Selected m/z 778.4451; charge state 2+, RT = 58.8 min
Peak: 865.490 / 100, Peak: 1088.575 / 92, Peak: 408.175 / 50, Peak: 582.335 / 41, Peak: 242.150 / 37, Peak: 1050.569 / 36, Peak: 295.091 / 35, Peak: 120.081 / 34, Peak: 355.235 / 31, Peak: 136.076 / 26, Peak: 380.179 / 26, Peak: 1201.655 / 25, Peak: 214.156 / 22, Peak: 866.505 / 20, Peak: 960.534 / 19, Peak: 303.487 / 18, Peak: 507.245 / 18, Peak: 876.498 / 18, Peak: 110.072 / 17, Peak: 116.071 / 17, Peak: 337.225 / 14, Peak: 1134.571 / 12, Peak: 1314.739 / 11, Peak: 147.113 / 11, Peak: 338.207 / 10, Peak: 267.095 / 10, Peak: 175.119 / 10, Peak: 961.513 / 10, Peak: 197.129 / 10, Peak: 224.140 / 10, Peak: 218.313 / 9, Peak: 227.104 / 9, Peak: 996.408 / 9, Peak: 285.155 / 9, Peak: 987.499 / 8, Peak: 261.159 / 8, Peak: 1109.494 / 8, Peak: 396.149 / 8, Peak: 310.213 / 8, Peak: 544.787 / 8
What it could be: {"QLILPDFGVQGQLK": "probable"}
Molecular formula: C72H118N18O20
Bond coverage: 5 of 13
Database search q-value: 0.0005
Protein match: Adenylyltransferase and sulfurtransferase MOCS3 (Mocs3, Q9VLJ8)
Residues: 75-88
Observed mass: 1554.876 Da
Residues the ladder does not order: Q1-L2, P5-D6, F7-L13
Peak labels:
* 120.081 = F immonium
* 147.113 = y1
* 214.156 = a2
* 224.140 = b2-H2O
* 242.150 = b2
* 285.155 = internal-GVQ
* 337.225 = b3-H2O
* 338.207 = b3-NH3
* 355.235 = b3
* 544.787 = y10++
* 876.498 = y8
* 1088.575 = y10
* 1201.655 = y11
* 1314.739 = y12

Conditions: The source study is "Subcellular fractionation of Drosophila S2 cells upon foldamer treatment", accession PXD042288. Sample from Drosophila melanogaster. The sample: material: cultured cells; medium: Schneider's Drosophila medium; time: 48 h. Digestion of the proteins employed trypsin. Instrument: Q Exactive HF; fragmentation: HCD.